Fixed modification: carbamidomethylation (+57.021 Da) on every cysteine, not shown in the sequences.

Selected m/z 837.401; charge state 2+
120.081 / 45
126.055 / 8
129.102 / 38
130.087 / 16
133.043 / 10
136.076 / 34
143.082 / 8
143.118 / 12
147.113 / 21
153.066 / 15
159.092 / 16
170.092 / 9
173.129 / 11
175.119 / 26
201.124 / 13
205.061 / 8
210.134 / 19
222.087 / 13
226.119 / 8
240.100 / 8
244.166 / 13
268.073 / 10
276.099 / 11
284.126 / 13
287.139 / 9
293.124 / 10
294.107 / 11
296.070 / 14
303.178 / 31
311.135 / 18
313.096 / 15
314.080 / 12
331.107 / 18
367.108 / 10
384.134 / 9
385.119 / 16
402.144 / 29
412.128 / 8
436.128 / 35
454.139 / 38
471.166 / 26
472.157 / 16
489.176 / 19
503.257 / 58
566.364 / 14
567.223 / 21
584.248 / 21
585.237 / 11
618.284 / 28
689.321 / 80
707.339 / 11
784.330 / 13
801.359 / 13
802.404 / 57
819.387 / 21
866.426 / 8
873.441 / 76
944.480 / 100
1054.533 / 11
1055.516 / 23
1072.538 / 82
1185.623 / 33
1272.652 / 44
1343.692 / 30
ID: none found

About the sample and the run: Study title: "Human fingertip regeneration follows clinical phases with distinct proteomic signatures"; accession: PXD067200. The origin of the sample is Homo sapiens. Human fingertip amputations were treated with a silicone finger cap with a reservoir from which wound fluid was collected at regular intervals during regeneration. Wound fluid proteomes were profiled by gel-based LC-MS/MS to characterize four clinically defined regeneration phases (coagulation, hypergranulation, proliferation, epithelialization). Each wound fluid sample was separated on a gel and cut into several regions that were measured separately. Wound fluid proteins separated by gel; gel regions excised, reduced, alkylated, in-gel trypsin digested; retention time peptide standards spiked; nano-LC with trap column, 90 min gradient; Q Exactive HF data-dependent acquisition, label-free. Enzyme: trypsin. Note that the instrument was Q Exactive HF.